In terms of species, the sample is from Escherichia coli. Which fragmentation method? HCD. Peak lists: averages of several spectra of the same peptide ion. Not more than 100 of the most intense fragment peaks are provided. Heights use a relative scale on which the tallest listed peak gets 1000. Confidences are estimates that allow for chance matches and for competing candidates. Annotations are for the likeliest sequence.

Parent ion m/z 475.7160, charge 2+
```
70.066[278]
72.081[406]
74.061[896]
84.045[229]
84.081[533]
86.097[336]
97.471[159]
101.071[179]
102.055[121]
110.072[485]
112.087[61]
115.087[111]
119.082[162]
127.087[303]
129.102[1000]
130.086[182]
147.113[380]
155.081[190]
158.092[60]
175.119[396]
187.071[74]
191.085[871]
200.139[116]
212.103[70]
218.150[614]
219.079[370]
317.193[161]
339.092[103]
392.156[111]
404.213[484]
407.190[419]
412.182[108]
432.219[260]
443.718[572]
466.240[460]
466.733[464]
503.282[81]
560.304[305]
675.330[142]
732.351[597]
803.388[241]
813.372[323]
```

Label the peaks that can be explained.
- immonium V, 72.081
- immonium E-H2O, 84.045
- immonium K-NH3, 84.081
- immonium E, 102.055
- y1-H2O, 129.102
- y1-NH3, 130.086
- y1, 147.113
- b2-CH4SO, 155.081
- a2, 191.085
- y2-H2O, 200.139
- b3-CH4SO, 212.103
- y2, 218.150
- b2, 219.079
- y4, 404.213
- precursor-CH4SO(2+), 443.718
- y5, 503.282
- y6, 560.304
- y7, 675.330
- y8, 732.351
- y9, 803.388

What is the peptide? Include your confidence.
M(ox)AGDGVGEAK
Match probability: 99%

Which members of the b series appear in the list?
b2.

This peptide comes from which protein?
Quinone-dependent D-lactate dehydrogenase (dld, P06149), residues 396 to 405.

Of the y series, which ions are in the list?
y1, y2, y4, y5, y6, y7, y8 and y9.